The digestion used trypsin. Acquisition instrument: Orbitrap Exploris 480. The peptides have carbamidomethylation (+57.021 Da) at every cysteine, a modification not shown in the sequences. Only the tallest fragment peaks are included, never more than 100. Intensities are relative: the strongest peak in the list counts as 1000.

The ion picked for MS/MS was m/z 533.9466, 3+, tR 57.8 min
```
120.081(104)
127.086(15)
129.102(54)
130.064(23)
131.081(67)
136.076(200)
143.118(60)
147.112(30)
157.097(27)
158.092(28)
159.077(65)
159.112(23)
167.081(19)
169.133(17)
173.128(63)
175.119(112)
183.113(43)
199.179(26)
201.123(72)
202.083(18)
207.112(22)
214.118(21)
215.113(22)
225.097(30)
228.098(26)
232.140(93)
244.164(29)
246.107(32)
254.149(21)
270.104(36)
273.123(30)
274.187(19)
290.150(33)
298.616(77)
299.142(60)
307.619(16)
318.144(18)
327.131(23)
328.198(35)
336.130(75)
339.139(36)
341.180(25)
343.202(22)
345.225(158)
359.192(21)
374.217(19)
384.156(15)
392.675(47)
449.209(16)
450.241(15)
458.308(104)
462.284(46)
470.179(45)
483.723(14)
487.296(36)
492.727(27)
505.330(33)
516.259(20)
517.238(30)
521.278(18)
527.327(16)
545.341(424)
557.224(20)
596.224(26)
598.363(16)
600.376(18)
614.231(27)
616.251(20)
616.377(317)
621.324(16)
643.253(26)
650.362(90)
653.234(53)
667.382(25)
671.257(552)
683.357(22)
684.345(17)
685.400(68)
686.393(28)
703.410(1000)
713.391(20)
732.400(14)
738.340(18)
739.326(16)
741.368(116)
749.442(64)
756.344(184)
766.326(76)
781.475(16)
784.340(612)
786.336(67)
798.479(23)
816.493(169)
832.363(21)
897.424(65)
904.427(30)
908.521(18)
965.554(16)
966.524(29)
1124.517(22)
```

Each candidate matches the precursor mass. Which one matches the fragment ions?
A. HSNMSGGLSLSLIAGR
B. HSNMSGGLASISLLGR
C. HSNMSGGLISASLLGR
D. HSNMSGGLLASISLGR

C, sequence HSNMSGGLISASLLGR.

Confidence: 0.99
Identified fragments: {"int. SA-CO": 131.081, "y1-NH3+": 158.092, "int. SA": 159.077, "int. IS-CO": 173.128, "y1+": 175.119, "int. IS-H2O": 183.113, "int. IS": 201.123, "int. SN": 202.083, "y2-NH3+": 215.113, "b2+": 225.097, "int. SAS-H2O": 228.098, "y2+": 232.140, "int. SAS": 246.107, "b5-H2O++": 270.104, "b6-H2O++": 298.616, "b6++": 307.619, "b7-H2O++": 327.131, "y3-NH3+": 328.198, "b7++": 336.130, "b3+": 339.139, "y7-H2O++": 343.202, "y3+": 345.225, "int. ISAS": 359.192, "b8-NH3++": 384.156, "b8++": 392.675, "b9++": 449.209, "y4+": 458.308, "b4+": 470.179, "b10-H2O++": 483.723, "b10++": 492.727, "y5-H2O+": 527.327, "y5+": 545.341, "b6-H2O+": 596.224, "y6-H2O+": 598.363, "b6+": 614.231, "y6+": 616.377, "b7+": 671.257, "y7-H2O+": 685.400, "y7+": 703.410, "a8+": 756.344, "b8-H2O+": 766.326, "b8+": 784.340, "y8-H2O+": 798.479, "y8+": 816.493, "b9+": 897.424, "b12-H2O+": 1124.517}